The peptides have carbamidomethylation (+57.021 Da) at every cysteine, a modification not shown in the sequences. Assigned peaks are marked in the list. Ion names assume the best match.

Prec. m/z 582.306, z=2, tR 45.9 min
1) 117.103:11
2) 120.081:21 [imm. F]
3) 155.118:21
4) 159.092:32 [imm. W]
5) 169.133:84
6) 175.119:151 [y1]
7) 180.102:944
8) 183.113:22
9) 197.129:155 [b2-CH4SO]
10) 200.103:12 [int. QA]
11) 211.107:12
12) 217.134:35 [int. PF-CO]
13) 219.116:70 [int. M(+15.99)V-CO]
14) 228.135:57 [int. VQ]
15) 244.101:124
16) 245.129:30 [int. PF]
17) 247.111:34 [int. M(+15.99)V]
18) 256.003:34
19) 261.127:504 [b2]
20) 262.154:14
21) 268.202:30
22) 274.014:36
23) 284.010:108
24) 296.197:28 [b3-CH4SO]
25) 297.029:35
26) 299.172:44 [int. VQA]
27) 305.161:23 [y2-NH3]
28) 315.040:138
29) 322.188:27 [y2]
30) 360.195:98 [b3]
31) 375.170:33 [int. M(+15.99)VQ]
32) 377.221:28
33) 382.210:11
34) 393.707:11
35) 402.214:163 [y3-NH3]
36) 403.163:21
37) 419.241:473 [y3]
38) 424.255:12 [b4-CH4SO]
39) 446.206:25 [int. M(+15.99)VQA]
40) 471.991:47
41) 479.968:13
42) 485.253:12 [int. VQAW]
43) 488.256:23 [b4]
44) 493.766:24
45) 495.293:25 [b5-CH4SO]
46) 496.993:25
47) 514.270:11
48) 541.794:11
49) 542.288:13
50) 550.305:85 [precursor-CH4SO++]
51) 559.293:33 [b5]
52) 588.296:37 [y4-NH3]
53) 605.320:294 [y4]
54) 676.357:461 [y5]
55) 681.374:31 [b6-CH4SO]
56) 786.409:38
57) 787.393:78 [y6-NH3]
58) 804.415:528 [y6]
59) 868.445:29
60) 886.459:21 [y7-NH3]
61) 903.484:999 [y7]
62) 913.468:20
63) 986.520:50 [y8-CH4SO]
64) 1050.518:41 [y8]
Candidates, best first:
- LM(+15.99)VQAWPFR [99%]
PTMs: oxidation on M2 | Elemental formula: C55H82N14O12S | Measured neutral mass: 1162.597 Da | Order taken from the database: none

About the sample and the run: The analysed material came from Homo sapiens. enzyme=trypsin. Which fragmentation method? HCD.